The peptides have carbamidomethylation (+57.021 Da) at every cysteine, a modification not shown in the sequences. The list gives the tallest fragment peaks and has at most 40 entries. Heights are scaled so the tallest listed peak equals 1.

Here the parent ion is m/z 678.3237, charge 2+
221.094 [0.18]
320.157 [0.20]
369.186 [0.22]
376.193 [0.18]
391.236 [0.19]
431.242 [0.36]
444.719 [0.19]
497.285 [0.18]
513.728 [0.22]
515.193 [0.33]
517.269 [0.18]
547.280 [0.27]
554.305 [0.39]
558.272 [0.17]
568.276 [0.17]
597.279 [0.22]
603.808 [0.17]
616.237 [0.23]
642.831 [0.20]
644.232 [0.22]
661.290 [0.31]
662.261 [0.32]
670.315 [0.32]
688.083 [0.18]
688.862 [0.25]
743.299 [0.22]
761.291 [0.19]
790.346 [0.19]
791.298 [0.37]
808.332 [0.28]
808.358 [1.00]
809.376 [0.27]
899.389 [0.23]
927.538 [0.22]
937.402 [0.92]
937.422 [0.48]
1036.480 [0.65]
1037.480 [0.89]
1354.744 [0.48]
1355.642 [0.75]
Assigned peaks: 431.24 y3, 661.29 y5, 808.36 y6, 937.40 y7, 1036.48 y8, 568.28 y9++, 221.09 b2, 320.16 b3, 790.35 y6-H2O
Best match: YGVVEFDDHFK
Reliability: 0.99
Formula: C64H86N14O19
Theoretical neutral mass: 1354.6194 Da
Error: +9.9 ppm
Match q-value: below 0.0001
Protein: Glucose-1-phosphate thymidylyltransferase (rfbA, A0A3M7TDN3)
Location: 142-152
Residues whose order the peaks leave open: Y1-G2, H9-K11

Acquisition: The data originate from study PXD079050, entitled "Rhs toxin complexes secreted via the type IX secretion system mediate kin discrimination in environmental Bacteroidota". Sample organism: Chryseobacterium nematophagum. The sample: material: culture supernatant (secreted proteins); time: overnight culture; extract: TCA precipitation. Proteins were proteolysed with trypsin. Acquisition instrument: timsTOF HT.